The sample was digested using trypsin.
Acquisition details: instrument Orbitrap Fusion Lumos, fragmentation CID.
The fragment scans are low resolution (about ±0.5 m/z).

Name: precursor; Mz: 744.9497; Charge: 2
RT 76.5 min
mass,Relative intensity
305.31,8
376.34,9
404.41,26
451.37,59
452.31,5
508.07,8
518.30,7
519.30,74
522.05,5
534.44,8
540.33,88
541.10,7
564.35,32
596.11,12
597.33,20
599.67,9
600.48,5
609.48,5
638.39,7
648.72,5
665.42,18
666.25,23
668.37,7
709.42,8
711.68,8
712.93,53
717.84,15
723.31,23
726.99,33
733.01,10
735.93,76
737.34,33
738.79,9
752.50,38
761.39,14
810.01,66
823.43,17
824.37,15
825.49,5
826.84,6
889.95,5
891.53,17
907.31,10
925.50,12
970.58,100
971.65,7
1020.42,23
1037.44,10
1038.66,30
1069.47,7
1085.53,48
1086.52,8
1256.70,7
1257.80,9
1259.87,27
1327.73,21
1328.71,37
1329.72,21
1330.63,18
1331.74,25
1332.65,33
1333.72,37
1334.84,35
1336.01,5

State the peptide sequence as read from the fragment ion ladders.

The precursor at m/z 744.9497 with charge 2+ has a neutral mass of 1487.885 Da.

We read the y series from the C-terminus, starting from water plus a proton (19.018):
y1 451.37: +432.35 = K(+304.21)
y2 564.35: +112.98 = L/I
y3 665.42: +101.07 = T
y4 752.50: +87.08 = S
y5 823.43: +70.93 = A
y6 970.58: +147.15 = F
y7 1085.53: +114.95 = D
MH+ exceeds the last y ion by 403.36, corresponding to V with the terminal +304.21

b ladder from the N-terminus, baseline proton = 1.007:
b1 404.41: +403.40 = V with the terminal +304.21
b2 519.30: +114.89 = D
b3 666.25: +146.95 = F
b4 737.34: +71.09 = A
b6 925.50: +188.16 = a mass that would fit G + M, or S + T
b7 1038.66: +113.16 = L/I
The whole peptide (MH+ - H2O) lies 432.22 above the last b ion, matching K(+304.21)

[TMTpro]-VDFASTLK[TMTpro], calculated mass 1487.884 Da, is the peptide that was matched. Note that the steps do not separate L from I.

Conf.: high, 99%
Annotation: 451.37 [y1 +K[TMTpro]] | 564.35 [y2 +L] | 665.42 [y3 +T] | 752.50 [y4 +S] | 823.43 [y5 +A] | 970.58 [y6 +F] | 1085.53 [y7 +D] | 404.41 [b1 +[TMTpro]-V] | 519.30 [b2 +D] | 666.25 [b3 +F] | 737.34 [b4 +A] | 925.50 [b6 +ST] | 1038.66 [b7 +L] | 534.44 [y7-H2O++] | 1020.42 [b7-H2O] | 376.34 [a1] | 638.39 [a3] | 709.42 [a4] | 735.93 [parent-H2O++] | 452.31 [y1 13C] | 971.65 [y6 13C] | 1086.52 [y7 13C]